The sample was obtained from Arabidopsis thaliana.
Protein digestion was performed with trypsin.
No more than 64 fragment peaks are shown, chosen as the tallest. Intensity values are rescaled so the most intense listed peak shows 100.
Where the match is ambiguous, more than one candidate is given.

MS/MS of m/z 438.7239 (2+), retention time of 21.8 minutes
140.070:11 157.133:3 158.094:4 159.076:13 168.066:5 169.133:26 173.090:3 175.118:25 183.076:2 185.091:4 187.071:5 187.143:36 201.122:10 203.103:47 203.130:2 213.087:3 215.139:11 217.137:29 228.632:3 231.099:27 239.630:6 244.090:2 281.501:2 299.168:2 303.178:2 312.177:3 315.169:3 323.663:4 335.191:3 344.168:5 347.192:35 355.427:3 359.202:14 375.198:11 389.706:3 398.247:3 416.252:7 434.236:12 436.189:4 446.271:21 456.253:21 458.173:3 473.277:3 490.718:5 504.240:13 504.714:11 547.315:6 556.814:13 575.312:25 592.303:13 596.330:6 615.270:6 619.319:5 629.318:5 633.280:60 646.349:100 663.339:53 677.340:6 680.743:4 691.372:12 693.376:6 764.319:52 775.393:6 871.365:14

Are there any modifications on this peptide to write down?
No.

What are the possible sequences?
TEAEASLR, 98%

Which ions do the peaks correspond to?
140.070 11 ?
157.133 3 ?
158.094 4 y1-NH3
159.076 13 ?
168.066 5 ?
169.133 26 ?
173.090 3 ?
175.118 25 y1
183.076 2 ?
185.091 4 ?
187.071 5 ?
187.143 36 ?
201.122 10 ?
203.103 47 a2
203.130 2 ?
213.087 3 b2-H2O
215.139 11 ?
217.137 29 ?
228.632 3 ?
231.099 27 b2
239.630 6 ?
244.090 2 ?
281.501 2 ?
299.168 2 ?
303.178 2 ?
312.177 3 ?
315.169 3 y6-NH3++
323.663 4 ?
335.191 3 ?
344.168 5 ?
347.192 35 ?
355.427 3 ?
359.202 14 ?
375.198 11 ?
389.706 3 ?
398.247 3 ?
416.252 7 ?
434.236 12 ?
436.189 4 ?
446.271 21 y4
456.253 21 ?
458.173 3 ?
473.277 3 ?
490.718 5 ?
504.240 13 ?
504.714 11 ?
547.315 6 ?
556.814 13 ?
575.312 25 y5
592.303 13 ?
596.330 6 ?
615.270 6 ?
619.319 5 ?
629.318 5 y6-NH3
633.280 60 ?
646.349 100 y6
663.339 53 ?
677.340 6 ?
680.743 4 ?
691.372 12 ?
693.376 6 ?
764.319 52 ?
775.393 6 y7
871.365 14 ?
Likely also present: DRPHYSDHEYPPSR (4+, m/z 439.70): 359.202 y3, 456.253 y4, 619.319 y5, 871.365 b7